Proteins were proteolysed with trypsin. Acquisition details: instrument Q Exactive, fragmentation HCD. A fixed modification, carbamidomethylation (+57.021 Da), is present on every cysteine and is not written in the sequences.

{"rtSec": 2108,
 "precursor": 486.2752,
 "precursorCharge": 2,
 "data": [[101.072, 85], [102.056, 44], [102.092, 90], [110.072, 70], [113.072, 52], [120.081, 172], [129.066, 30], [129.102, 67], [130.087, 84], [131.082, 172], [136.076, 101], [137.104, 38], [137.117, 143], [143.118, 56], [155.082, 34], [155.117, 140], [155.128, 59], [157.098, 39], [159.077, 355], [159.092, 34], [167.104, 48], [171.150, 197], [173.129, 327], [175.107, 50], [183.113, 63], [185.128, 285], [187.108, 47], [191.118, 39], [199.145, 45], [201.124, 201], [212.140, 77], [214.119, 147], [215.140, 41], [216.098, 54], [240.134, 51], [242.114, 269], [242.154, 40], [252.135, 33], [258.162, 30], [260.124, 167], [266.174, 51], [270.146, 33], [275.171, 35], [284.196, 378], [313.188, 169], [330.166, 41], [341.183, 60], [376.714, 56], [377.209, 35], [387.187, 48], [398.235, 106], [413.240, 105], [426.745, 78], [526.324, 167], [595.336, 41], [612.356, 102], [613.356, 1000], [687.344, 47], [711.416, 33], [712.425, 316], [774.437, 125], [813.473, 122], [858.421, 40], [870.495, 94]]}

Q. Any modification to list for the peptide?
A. Yes, it bears a heavy SILAC label on R9.

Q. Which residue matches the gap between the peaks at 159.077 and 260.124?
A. The spacing comes out at 101.047. That corresponds to threonine (T), residue mass 101.048.

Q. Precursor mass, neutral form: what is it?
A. Mass (neutral) 970.536 Da, computed as (m/z − 1.00728) × 2.

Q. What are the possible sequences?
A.
* TGTVSLEVR(+10.01) - 99%

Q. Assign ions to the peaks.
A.
- 102.056: imm(E)
- 131.082: a2+
- 159.077: b2+
- 173.129: int(TV-CO)
- 183.113: int(TV-H2O)
- 185.128: y1+
- 187.108: int(VS)
- 201.124: int(TV)
- 242.114: b3-H2O+
- 260.124: b3+
- 284.196: y2+
- 330.166: int(SLE)
- 341.183: b4-H2O+
- 398.235: y7-H2O++
- 413.240: y3+
- 426.745: y8-H2O++
- 526.324: y4+
- 613.356: y5+
- 712.425: y6+
- 813.473: y7+
- 870.495: y8+

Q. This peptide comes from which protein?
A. Fatty acid synthase (FASN, P49327, Homo sapiens), residues 928 to 936.

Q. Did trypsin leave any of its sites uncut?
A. It has none.

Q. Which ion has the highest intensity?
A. m/z 613.356 is due to y5+, that is, the last 5 residues (SLEVR), charge 1+.